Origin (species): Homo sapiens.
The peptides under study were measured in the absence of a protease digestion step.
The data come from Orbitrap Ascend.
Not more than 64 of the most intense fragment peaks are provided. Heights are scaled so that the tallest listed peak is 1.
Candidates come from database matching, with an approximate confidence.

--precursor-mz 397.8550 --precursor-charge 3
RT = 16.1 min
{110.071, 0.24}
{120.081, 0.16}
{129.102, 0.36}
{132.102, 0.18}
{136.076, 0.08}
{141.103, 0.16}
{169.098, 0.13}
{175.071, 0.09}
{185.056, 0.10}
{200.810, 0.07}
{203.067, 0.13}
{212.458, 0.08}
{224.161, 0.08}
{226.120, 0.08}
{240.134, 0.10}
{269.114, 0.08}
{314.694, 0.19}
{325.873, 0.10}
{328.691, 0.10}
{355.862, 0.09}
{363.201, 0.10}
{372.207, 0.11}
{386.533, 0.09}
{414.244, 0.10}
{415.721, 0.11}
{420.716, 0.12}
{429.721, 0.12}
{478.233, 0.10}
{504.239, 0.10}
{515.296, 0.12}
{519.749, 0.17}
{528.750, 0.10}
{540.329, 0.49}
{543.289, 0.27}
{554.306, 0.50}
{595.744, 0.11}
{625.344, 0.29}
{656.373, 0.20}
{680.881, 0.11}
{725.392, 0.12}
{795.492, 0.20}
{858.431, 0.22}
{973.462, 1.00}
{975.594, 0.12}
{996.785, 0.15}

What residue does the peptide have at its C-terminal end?
It is alanine (A).

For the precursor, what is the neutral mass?
It is 1190.543 Da, since (m/z − 1.00728) × 3 gives that value.

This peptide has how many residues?
Residues: 10.

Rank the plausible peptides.
REKEISDDEA
Match probability: 99%

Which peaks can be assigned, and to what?
414.244 = b3, 543.289 = b4, 656.373 = b5, 328.691 = b5²⁺, 372.207 = b6²⁺, 858.431 = b7, 429.721 = b7²⁺, 973.462 = b8, 725.392 = b6-H2O, 363.201 = b6-H2O²⁺, 420.716 = b7-H2O²⁺, 478.233 = b8-H2O²⁺, 515.296 = a4

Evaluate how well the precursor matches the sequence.
Calculation gives m/z 397.8544, hence an error of +1.4 ppm.

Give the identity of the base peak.
Identity of m/z 973.462: b8 - the first 8 residues (REKEISDD), charge 1+.

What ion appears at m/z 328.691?
That's b5²⁺ at m/z 328.691, in other words the first 5 residues (REKEI), charge 2+.